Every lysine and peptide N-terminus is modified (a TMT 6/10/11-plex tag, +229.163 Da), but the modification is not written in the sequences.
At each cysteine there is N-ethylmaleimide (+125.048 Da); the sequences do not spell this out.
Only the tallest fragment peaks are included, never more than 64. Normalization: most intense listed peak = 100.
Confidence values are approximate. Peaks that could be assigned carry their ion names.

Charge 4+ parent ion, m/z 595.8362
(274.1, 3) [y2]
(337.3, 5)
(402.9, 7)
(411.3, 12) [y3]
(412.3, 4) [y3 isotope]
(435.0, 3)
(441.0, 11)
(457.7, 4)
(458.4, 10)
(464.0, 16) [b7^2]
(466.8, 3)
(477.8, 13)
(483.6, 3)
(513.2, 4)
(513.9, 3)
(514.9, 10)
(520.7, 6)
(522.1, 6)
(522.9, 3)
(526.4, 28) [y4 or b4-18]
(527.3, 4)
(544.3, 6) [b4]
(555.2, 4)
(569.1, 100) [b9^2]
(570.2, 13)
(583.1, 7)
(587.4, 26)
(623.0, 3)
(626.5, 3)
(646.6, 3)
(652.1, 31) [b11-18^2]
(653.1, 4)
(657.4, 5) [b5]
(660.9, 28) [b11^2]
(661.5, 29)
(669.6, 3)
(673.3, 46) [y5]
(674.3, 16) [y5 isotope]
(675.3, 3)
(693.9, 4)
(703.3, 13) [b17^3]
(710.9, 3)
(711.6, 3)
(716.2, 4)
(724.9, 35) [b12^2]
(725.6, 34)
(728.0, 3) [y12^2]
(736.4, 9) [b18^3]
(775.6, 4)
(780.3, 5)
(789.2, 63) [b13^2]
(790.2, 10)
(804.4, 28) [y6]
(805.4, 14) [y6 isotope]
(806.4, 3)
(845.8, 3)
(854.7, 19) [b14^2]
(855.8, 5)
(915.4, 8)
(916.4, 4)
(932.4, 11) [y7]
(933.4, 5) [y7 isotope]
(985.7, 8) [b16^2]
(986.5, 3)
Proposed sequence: VSGALIRPLPSQQMFDHVR (99%)
PTMs: only the fixed ones; Formula: C103[13C]4H175N30[15N]O28S; Monoisotopic mass: 2379.3048 Da; Precursor error: +4.6 ppm; Explained intensity: 64%; Backbone bonds with an ion: 11 of 18; From protein: Protein disulfide-isomerase TMX3 (Tmx3, Q8BXZ1); Neutral mass: 2379.316 Da; Order taken from the database: V1-A4, I6-R7, P8-L9, P10-S11, F15-D16

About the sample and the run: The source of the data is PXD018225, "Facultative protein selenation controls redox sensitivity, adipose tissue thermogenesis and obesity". The analysed material came from Mus musculus. Proteolysis was carried out with trypsin. Fragmentation: CID; instrument: LTQ Orbitrap Velos. Fragment tolerance: 0.5 m/z.